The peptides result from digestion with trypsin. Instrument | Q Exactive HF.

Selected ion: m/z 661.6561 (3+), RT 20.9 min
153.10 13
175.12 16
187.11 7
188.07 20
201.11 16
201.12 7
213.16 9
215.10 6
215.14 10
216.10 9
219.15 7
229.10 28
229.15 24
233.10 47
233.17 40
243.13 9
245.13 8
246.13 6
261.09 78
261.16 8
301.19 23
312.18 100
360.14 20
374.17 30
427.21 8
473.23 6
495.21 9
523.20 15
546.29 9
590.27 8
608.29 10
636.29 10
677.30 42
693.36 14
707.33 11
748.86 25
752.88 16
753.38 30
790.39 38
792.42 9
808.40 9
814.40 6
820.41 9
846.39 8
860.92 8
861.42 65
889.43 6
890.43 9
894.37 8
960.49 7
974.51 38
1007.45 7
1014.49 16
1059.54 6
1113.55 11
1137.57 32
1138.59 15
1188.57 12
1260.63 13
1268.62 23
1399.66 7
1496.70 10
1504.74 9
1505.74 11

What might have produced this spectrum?
MEILPMMYLALSYDHR - 99%

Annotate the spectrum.
175.12 y1, 312.18 y2, 427.21 y3, 590.27 y4, 677.30 y5, 790.39 y6, 861.42 y7, 974.51 y8, 1137.57 y9, 1268.62 y10, 1399.66 y11, 1496.70 y12, 748.86 y12²⁺, 261.09 b2, 374.17 b3, 846.39 b7, 233.10 a2, 201.11 internal PM-CO, 201.12 internal LS, 215.14 internal EI-CO, 229.10 internal PM, 243.13 internal EI, 360.14 internal PMM, 473.23 internal LPMM, 523.20 internal PMMY, 636.29 internal PMMYL, 707.33 internal PMMYLA